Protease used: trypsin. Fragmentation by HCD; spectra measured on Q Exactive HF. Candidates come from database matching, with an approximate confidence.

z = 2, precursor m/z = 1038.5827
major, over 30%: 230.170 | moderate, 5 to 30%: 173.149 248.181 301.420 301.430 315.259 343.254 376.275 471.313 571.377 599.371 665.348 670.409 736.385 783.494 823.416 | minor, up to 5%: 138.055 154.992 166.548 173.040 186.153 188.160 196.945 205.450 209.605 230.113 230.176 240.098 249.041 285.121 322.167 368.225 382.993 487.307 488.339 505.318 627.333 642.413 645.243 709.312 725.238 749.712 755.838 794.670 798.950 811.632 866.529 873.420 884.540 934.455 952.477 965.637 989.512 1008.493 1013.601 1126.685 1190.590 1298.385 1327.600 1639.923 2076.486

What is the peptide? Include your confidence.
{"(+229.16)-LQQALTQLQSAC(+57.02)EK(+229.16)": "99%"}

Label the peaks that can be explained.
230.113 is internal TQ, 230.170 is whole tag, 315.259 is a1, 343.254 is b1, 376.275 is y1, 471.313 is b2, 487.307 is y2-H2O, 505.318 is y2, 571.377 is a3, 599.371 is b3, 642.413 is a4, 665.348 is y3, 670.409 is b4, 736.385 is y4, 783.494 is b5, 823.416 is y5, 866.529 is b6-H2O, 884.540 is b6, 934.455 is y6-NH3

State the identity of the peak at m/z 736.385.
At m/z 736.385: y4, corresponding to the last 4 residues (ACEK), charge 1+.

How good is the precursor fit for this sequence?
The error is +2.8 ppm relative to the theoretical m/z of 1038.5798.

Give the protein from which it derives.
Angiomotin-like protein 1 (Amotl1, Q9D4H4), residues 623 to 636.

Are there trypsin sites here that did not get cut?
Missed sites: 0.